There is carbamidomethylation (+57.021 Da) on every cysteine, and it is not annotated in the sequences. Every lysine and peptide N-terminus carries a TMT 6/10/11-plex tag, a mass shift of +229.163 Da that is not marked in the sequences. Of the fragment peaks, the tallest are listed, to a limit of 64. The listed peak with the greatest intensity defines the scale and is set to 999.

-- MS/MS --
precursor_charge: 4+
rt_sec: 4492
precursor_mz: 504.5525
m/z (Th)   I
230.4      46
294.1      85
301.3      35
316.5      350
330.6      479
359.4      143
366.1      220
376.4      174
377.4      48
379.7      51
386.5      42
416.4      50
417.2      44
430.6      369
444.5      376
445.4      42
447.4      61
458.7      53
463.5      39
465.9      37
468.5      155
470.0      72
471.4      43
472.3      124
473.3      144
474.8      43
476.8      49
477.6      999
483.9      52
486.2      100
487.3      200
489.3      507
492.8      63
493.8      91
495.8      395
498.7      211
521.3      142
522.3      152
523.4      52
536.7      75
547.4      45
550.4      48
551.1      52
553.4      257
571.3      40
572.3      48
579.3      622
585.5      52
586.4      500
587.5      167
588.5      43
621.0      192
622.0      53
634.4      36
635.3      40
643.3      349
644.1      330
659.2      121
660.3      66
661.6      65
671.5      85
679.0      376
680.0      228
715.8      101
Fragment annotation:
b_9+++	477.6
y_7++	579.3
y_2	489.3
y_3	586.4
b_3++	330.6
b_8+++	444.5
y_9++	679.0
b_5++	430.6
y_8++	643.3
y_11+++	553.4
b_4++	366.1
b_7++	487.3
y_1	376.4
y_3 iso1	587.5
b_2	522.3
b_1 or y_1-NH3	359.4
y_2-NH3	472.3
b_3	659.2
b_9++	715.8
b_3 iso1	660.3
b_2 iso1	523.4
y_1 iso1	377.4
y_6++	550.4
Proposed peptides:
1. EYHAEGGKVPIK, very high
Modifications: only the fixed ones
Elemental formula: C84[13C]12H154N19[15N]3O24
Precursor error: -0.5 ppm
Explained intensity: 62%
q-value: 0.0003
Protein match: Epidermal growth factor receptor (EGFR, P00533)
Protein positions: 868-879
Taxon: Homo sapiens
Observed mass: 2014.181 Da

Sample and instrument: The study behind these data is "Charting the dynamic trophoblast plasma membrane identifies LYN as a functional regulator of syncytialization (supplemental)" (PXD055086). Organism: Homo sapiens. The study maps how the plasma membrane proteome of placental cytotrophoblasts changes as they fuse into syncytiotrophoblast. It uses peroxidase-catalyzed proximity biotinylation, streptavidin enrichment and quantitative proteomics across differentiation. This supplemental deposit holds a single run. Protein digestion was performed with trypsin. These are CID spectra acquired on Orbitrap Fusion Lumos. The fragment scans are low resolution (about ±0.5 m/z).